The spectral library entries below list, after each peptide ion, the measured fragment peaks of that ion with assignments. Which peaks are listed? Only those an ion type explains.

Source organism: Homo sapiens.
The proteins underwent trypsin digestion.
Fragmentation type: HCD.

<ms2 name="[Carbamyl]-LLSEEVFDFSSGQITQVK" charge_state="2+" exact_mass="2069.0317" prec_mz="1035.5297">
<masses>101.072 120.081 129.102 130.086 147.113 157.097 183.113 197.128 199.072 201.124 215.140 217.082 228.134 229.118 230.114 235.108 246.181 259.092 263.103 270.181 339.202 346.125 356.229 357.213 358.161 374.241 376.188 445.193 459.209 468.246 475.288 486.257 588.374 597.287 615.299 714.368 773.458 860.486 947.518 1094.586 1209.613 1356.681 1455.744</masses>
<heights>11 39 46 22 42 44 10 12 9 13 8 26 9 8 14 18 33 18 31 61 37 68 14 38 11 20 19 17 46 61 69 31 23 10 100 49 30 41 56 36 41 58 14</heights>
<annotation>"imm(Q)" "imm(F)" "a1" "y1-NH3" "y1" "b1" "internal-LS-H2O" "internal-IT-H2O" "internal-SE-H2O" "internal-LS" "internal-IT" "internal-SE" "internal-QV" "internal-EV" "internal-TQ" "internal-FS" "y2" "internal-EE" "internal-FD" "b2" "b3-H2O" "internal-SEE" "y3-H2O" "b3" "internal-EEV" "y3" "internal-EVF" "internal-SEEV" "internal-LSEE" "b4-H2O" "y4" "b4" "y5" "b5-H2O" "b5" "b6" "y7" "y8" "y9" "y10" "y11" "y12" "y13"</annotation>
</ms2>
ID confidence: firm, 99%

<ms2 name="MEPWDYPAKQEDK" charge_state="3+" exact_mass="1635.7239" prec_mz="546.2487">
<masses>101.071 102.055 104.053 129.102 130.086 136.076 147.113 159.092 233.095 256.145 261.090 262.139 284.140 302.113 399.167 408.220 459.554 489.749 519.246 562.226 640.302 647.336 669.317 688.827 718.367 744.344 815.426 978.490 1093.512 1279.603</masses>
<heights>17 9 55 48 17 34 27 17 91 34 53 28 31 13 55 23 80 23 11 18 30 6 5 100 10 12 59 18 30 7</heights>
<annotation>"imm(Q)" "imm(E)" "imm(M)" "y1-H2O" "y1-NH3" "imm(Y)" "y1" "imm(W)" "a2" "internal-PW-CO" "b2" "y2" "internal-PW" "internal-WD" "internal-PWD" "y7++" "y11+++" "y8++" "y4" "internal-PWDY" "y10++" "y5" "internal-PAKQED" "y11++" "y6" "y12-H2O++" "y7" "y8" "y9" "y10"</annotation>
</ms2>
ID confidence: firm, 99%

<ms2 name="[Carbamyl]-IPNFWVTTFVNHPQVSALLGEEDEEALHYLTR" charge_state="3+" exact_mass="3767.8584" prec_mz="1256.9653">
<masses>120.081 129.102 159.092 175.119 184.108 212.103 226.118 276.167 325.186 334.155 351.168 359.171 389.250 498.234 515.262 545.251 552.314 644.318 684.314 689.372 701.335 745.368 781.361 781.858 802.457 837.901 873.495 1002.537 1131.578 1135.558 1204.106 1246.609 1261.129 1310.664 1344.668 1375.659 1434.708 1476.731 1485.219 1485.717 1504.691 1534.754 1561.714 1627.791 1674.795</masses>
<heights>7 13 7 13 10 93 7 10 8 7 10 100 19 7 14 49 31 46 7 37 7 12 9 9 15 9 16 10 16 29 9 14 15 15 8 12 17 9 39 83 7 27 35 18 12</heights>
<annotation>"imm(F)" "a1" "imm(W)" "y1" "internal-PN-CO" "internal-PN" "internal-PQ" "y2" "internal-PQV" "internal-FW" "b3-NH3" "internal-PNF" "y3" "b4-NH3" "b4" "internal-PNFW" "y4" "internal-PNFWV" "b5-NH3" "y5" "b5" "internal-PNFWVT" "y13++" "y13++ M+1" "y6" "y14++" "y7" "y8" "y9" "y20++" "y21++" "y10" "y22++" "y23++" "b11-H2O" "y11" "y25++" "y26-NH3++" "y26++" "y26++ M+1" "y12" "y27++" "y13" "y28++" "y14"</annotation>
</ms2>
ID confidence: firm, 99%

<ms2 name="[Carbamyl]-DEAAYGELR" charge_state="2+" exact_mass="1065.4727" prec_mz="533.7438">
<masses>131.045 136.076 158.093 159.040 175.119 243.134 270.072 271.176 288.083 288.203 341.109 359.120 417.245 474.267 637.331 708.367 779.405 908.446</masses>
<heights>20 23 8 53 45 11 8 17 78 40 8 62 14 62 100 92 51 9</heights>
<annotation>"a1" "imm(Y)" "y1-NH3" "b1" "y1" "internal-EL" "b2-H2O" "y2-NH3" "b2" "y2" "b3-H2O" "b3" "y3" "y4" "y5" "y6" "y7" "y8"</annotation>
</ms2>
ID confidence: firm, 99%